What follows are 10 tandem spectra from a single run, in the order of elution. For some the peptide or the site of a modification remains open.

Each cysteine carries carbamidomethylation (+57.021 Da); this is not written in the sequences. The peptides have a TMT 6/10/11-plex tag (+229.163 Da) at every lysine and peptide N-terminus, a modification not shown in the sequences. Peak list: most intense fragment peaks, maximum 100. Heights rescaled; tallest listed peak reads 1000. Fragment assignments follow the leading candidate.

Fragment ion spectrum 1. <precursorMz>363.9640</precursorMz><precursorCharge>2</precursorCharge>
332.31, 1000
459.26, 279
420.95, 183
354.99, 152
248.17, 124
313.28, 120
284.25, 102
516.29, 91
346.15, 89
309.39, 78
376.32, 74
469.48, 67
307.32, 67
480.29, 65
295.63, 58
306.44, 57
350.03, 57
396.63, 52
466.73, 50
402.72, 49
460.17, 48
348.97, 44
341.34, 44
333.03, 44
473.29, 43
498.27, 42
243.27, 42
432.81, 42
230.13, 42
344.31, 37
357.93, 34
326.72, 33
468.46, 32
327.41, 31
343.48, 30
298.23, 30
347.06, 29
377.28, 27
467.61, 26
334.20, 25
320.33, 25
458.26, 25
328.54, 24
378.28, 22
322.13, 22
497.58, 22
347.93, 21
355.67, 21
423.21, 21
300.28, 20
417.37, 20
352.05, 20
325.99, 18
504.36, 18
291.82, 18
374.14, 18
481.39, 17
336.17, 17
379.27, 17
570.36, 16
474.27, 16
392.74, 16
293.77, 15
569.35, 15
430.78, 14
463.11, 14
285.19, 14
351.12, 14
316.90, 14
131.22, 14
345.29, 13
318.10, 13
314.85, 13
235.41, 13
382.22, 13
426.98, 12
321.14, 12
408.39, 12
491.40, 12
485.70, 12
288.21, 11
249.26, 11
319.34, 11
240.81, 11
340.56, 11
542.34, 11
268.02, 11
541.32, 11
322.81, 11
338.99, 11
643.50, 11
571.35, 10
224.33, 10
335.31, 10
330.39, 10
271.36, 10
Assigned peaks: no ion series assigned
Suggested sequence: not identified
Measured neutral mass: 725.913 Da

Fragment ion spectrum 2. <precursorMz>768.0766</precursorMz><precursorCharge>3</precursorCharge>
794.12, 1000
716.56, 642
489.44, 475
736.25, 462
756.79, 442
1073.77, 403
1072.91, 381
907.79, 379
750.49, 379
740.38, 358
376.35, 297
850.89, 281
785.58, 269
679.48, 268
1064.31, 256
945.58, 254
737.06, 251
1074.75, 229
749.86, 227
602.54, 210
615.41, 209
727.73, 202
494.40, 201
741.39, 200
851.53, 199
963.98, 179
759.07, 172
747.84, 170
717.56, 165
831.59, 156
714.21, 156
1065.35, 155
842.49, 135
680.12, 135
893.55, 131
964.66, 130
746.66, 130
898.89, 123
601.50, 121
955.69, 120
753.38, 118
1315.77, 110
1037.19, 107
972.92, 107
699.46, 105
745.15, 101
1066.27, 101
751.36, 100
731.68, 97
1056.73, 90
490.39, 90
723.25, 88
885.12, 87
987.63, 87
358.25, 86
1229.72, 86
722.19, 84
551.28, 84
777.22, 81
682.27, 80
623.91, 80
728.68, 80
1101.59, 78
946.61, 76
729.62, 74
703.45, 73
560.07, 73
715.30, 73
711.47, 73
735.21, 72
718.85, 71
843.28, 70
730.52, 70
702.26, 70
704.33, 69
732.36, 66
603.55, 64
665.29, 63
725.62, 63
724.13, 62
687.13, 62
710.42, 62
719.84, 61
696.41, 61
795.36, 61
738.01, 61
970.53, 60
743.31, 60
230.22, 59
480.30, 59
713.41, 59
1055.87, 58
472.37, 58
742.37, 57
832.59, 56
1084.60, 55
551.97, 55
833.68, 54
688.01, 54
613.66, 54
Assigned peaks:
mz,ion
376.35,y1+
489.44,y2+
602.54,y3+
716.56,y4+
831.59,y5+
945.58,y6+
1073.77,y7+
601.50,y8++
1315.77,y9+
723.25,y10++
972.92,y14++
358.25,b1+
987.63,b6+
494.40,b6++
1101.59,b7+
551.28,b7++
1229.72,b8+
679.48,b9++
736.25,b10++
794.12,b11++
850.89,b12++
907.79,b13++
472.37,y2-NH3+
740.38,b4-NH3+
970.53,b6-NH3+
1084.60,b7-NH3+
615.41,a3+ or b8++
963.98,b14++ or y14-H2O++
490.39,y2+ isotope
603.55,y3+ isotope
717.56,y4+ isotope
741.39,b4-NH3+ isotope
832.59,y5+ isotope
946.61,y6+ isotope
1074.75,y7+ isotope
Suggested sequence: QRENTENQQNDNLLK
Confidence: 0.99
Competing matches: -
Precursor mass error: +0.0 ppm
Intensity explained: 51%
Cleavages seen: 11 of 14
Protein match: Protein FAM83B (Fam83b, Q0VBM2)
Position in protein: 647-661
Protein's organism: Mus musculus
Measured neutral mass: 2301.208 Da

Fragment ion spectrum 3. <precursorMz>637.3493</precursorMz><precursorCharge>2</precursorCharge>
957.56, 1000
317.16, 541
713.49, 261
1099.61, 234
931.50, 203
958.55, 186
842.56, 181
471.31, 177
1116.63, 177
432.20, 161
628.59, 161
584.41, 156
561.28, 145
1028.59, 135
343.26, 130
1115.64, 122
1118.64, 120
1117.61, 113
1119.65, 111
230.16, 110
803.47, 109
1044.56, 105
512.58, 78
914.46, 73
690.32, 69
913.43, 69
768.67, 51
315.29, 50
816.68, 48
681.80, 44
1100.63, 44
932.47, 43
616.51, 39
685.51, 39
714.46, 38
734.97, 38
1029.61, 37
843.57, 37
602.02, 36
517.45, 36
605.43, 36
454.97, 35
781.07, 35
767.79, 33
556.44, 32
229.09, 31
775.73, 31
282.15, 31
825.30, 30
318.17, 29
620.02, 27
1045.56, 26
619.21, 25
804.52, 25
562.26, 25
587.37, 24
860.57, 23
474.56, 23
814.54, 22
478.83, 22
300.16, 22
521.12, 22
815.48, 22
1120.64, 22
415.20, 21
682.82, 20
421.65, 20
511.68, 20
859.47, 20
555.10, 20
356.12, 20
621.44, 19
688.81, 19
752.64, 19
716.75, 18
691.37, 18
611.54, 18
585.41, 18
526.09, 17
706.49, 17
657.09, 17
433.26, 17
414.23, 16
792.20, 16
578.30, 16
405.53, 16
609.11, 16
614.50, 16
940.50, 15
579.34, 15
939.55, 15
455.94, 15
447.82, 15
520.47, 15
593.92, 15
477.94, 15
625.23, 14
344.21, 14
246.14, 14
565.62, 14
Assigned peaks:
mz,ion
317.16,y3+
432.20,y4+
561.28,y5+
690.32,y6+
803.47,y7+
931.50,y8+
343.26,b1+
471.31,b2+
584.41,b3+
713.49,b4+
842.56,b5+
957.56,b6+
1028.59,b7+
1099.61,b8+
300.16,y3-NH3+
415.20,y4-NH3+
913.43,y8-H2O+
914.46,y8-NH3+
315.29,a1+
556.44,a3+
685.51,a4+
814.54,a5+
628.59,parent-H2O++
433.26,y4+ isotope
562.26,y5+ isotope
585.41,b3+ isotope
691.37,y6+ isotope
714.46,b4+ isotope
804.52,y7+ isotope
843.57,b5+ isotope
932.47,y8+ isotope
958.55,b6+ isotope
1029.61,b7+ isotope
1100.63,b8+ isotope
Suggested sequence: LQIEEDAAR
Confidence: 0.99
Competing matches: -
Precursor mass error: -2.8 ppm
Intensity explained: 66%
Cleavages seen: 8 of 8
Protein match: Envoplakin (Evpl, Q9D952)
Position in protein: 1098-1106
Protein's organism: Mus musculus
Measured neutral mass: 1272.684 Da

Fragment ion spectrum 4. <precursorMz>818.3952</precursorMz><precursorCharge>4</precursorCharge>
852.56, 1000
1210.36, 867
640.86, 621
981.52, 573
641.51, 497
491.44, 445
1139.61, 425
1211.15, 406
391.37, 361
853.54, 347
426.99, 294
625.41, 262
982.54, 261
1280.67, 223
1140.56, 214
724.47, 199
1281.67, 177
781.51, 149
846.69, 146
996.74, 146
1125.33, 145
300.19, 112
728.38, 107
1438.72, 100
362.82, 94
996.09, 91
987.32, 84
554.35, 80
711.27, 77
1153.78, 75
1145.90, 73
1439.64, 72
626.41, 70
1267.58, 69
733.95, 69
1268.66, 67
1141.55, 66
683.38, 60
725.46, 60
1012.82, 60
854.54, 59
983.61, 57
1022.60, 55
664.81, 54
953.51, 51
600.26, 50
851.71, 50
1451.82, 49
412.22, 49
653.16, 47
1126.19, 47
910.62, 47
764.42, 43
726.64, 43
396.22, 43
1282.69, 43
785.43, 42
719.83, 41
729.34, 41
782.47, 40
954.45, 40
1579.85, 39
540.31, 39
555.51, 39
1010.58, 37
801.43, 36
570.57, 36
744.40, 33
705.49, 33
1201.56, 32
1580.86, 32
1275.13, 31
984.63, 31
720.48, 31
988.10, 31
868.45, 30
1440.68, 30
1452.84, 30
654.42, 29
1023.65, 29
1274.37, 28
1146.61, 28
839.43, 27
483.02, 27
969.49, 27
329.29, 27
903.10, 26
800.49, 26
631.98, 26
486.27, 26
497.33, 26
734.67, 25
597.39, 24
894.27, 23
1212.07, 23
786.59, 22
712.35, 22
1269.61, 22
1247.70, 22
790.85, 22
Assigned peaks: no ion series assigned
Suggested sequence: no peptide assigned
Measured neutral mass: 3269.552 Da

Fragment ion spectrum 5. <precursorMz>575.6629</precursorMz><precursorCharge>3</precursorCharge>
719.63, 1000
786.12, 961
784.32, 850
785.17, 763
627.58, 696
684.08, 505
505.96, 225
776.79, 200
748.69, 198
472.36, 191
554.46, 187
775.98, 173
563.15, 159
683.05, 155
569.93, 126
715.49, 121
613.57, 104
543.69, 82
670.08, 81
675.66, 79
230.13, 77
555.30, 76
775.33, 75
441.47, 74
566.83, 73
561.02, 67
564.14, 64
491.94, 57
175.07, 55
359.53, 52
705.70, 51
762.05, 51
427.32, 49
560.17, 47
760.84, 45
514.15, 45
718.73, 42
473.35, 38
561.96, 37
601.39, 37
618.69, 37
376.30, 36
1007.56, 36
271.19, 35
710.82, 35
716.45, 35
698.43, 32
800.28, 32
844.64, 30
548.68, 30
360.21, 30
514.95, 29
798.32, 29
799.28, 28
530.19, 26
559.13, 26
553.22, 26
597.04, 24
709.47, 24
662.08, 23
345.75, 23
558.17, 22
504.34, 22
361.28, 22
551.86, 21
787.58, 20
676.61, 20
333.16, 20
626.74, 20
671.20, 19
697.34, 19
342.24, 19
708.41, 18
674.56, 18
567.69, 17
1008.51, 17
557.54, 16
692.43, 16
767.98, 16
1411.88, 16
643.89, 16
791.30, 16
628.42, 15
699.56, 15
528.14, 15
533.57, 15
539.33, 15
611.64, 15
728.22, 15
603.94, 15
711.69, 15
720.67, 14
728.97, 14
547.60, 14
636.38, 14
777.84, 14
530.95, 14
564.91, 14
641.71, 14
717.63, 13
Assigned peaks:
mz,ion
175.07,y1+
472.36,y4+
601.39,y5+
715.49,y6+
844.64,y7+
1007.56,y8+
504.34,y8++
683.05,y9++
441.47,b3++
505.96,b4++
563.15,b5++
627.58,b6++
684.08,b7++
719.63,b8++
775.98,b9++
271.19,y2-NH3+
569.93,parent-H2O+++
473.35,y4+ isotope
716.45,y6+ isotope
1008.51,y8+ isotope
Suggested sequence: MKYENELALR
Confidence: 0.99
Competing matches: -
Precursor mass error: -1.6 ppm
Intensity explained: 40%
Cleavages seen: 9 of 9
Protein match: Keratin, type I cytoskeletal 12 (Krt12, Q64291)
Position in protein: 209-218
Protein's organism: Mus musculus
Measured neutral mass: 1723.967 Da

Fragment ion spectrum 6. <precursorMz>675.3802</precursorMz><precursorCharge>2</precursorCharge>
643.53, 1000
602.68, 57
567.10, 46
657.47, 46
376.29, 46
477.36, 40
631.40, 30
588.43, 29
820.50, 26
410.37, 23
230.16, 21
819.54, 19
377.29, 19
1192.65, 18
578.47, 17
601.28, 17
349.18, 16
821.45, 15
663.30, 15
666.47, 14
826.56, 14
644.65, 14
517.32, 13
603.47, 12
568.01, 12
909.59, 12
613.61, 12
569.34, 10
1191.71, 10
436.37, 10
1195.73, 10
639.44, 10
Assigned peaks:
mz,ion
376.29,y1+
Suggested sequence: FM[Oxidation]YSLSK
Confidence: 0.90
Competing matches: -
Precursor mass error: -0.6 ppm
Intensity explained: 3%
Cleavages seen: 1 of 6
Protein match: Rod cGMP-specific 3',5'-cyclic phosphodiesterase subunit alpha (Pde6a, P27664)
Position in protein: 545-551
Protein's organism: Mus musculus
Measured neutral mass: 1348.746 Da

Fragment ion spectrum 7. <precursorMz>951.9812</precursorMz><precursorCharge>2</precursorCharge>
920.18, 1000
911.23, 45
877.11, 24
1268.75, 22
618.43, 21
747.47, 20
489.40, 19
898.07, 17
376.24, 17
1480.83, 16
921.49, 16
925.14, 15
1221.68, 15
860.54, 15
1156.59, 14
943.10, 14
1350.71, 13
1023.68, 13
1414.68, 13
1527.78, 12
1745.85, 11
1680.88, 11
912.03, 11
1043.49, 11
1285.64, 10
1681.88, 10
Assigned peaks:
mz,ion
489.40,y2+
618.43,y3+
747.47,y4+
1268.75,y8+
1043.49,b6+
1156.59,b7+
1285.64,b8+
1414.68,b9+
Suggested sequence: EM[Oxidation]ENMYIEELK
Confidence: 0.70
Competing matches: EMENM[Oxidation]YIEELK (0.20)
Protein match: Calcium-dependent secretion activator 1 (Cadps, Q80TJ1)
Position in protein: 332-342
Protein's organism: Mus musculus
Measured neutral mass: 1901.948 Da

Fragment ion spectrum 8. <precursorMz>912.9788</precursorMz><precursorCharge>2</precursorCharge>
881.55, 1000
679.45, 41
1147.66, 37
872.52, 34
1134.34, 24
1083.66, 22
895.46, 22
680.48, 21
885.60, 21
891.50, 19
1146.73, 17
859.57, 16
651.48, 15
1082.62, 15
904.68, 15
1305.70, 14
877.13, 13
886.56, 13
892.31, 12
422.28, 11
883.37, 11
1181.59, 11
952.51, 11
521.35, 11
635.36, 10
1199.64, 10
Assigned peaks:
mz,ion
679.45,b5+
Suggested sequence: GYAGTPGFM[Oxidation]APELLR
Confidence: 0.60
Competing matches: anything else (0.40)
Measured neutral mass: 1823.943 Da

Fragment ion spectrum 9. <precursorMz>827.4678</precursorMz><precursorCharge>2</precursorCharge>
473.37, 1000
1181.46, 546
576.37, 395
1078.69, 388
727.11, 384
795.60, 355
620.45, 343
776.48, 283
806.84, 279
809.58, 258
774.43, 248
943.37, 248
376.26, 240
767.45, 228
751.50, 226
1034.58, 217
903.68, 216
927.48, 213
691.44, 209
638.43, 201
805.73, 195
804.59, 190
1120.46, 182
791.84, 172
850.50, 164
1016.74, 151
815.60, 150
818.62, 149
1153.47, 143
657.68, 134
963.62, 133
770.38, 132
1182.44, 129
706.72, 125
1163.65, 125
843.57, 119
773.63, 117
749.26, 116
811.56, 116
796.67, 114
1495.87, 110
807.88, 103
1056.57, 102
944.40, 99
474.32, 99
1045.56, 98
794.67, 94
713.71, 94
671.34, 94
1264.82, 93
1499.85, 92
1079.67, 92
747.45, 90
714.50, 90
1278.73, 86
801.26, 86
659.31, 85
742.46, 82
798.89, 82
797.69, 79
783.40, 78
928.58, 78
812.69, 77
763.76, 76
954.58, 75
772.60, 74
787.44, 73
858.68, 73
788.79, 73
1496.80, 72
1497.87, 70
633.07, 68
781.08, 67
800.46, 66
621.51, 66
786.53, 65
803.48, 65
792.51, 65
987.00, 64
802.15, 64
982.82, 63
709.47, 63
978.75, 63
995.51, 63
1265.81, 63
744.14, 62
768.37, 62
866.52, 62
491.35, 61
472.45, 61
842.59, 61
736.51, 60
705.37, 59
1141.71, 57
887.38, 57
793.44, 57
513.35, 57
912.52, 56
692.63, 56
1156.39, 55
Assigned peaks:
mz,ion
376.26,y1+
576.37,y3+
691.44,y4+
804.59,y5+
903.68,y6+
1016.74,y7+
1163.65,y8+
1264.82,y9+
633.07,y9++
491.35,b2+
638.43,b3+
751.50,b4+
850.50,b5+
963.62,b6+
1078.69,b7+
1278.73,b9+
786.53,y5-H2O+
787.44,y5-NH3+
473.37,b2-H2O+
620.45,b3-H2O+
818.62,parent-H2O++
474.32,b2-H2O+ isotope
621.51,b3-H2O+ isotope
692.63,y4+ isotope
1079.67,b7+ isotope
1265.81,y9+ isotope
Suggested sequence: CTFIVLDAEK
Confidence: 0.99
Competing matches: -
Precursor mass error: -0.2 ppm
Intensity explained: 36%
Cleavages seen: 8 of 9
Protein match: Alpha/beta-tubulin-N-acetyltransferase 9 (Nat9, Q3UG98)
Position in protein: 64-73
Protein's organism: Mus musculus
Measured neutral mass: 1652.921 Da

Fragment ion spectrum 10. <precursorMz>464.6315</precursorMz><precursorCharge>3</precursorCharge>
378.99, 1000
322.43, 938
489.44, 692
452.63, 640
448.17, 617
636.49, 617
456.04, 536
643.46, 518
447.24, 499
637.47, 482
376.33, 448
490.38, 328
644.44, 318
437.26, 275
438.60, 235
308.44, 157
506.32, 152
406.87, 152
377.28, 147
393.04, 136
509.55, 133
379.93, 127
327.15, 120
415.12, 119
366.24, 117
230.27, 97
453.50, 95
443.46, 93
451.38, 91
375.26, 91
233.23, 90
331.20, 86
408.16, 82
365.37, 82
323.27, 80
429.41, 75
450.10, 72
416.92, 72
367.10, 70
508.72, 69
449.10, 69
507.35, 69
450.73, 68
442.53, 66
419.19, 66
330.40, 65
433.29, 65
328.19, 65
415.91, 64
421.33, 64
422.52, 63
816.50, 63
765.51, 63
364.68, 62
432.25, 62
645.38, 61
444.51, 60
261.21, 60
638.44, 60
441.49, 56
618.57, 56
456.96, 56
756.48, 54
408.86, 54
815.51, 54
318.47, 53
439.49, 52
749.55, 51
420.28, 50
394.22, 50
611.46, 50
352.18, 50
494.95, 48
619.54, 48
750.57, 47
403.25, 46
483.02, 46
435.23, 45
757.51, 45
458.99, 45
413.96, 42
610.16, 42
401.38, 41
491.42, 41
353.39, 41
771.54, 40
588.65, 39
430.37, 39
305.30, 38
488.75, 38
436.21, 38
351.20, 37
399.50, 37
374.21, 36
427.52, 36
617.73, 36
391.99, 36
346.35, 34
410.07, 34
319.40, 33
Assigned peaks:
mz,ion
376.33,y1+
489.44,y2+
636.49,y3+
749.55,y4+
375.26,y4++
506.32,b2+
643.46,b3+
322.43,b3++
756.48,b4+
378.99,b4++
452.63,b5++
443.46,b5-H2O++
377.28,y1+ isotope
507.35,b2+ isotope
Suggested sequence: LYHLFLK
Confidence: 0.60
Competing matches: anything else (0.40)
Measured neutral mass: 1390.873 Da

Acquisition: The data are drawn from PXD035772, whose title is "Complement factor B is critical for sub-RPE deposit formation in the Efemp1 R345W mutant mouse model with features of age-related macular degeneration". Sample from Mus musculus. The study tests whether alternative complement pathway factor B (Cfb) is needed for sub-RPE deposit formation in Efemp1 R345W knock-in mice, a model with features of age-related macular degeneration. Eye proteomes from aged mice of different genotypes were compared by TMT11 multiplexed quantitative proteomics. All runs are fractions of one pooled labelled sample. The digestion used trypsin. Tandem mass spectra were obtained on Orbitrap Fusion Lumos by means of CID fragmentation. MS2 resolution: low (0.5 m/z tolerance).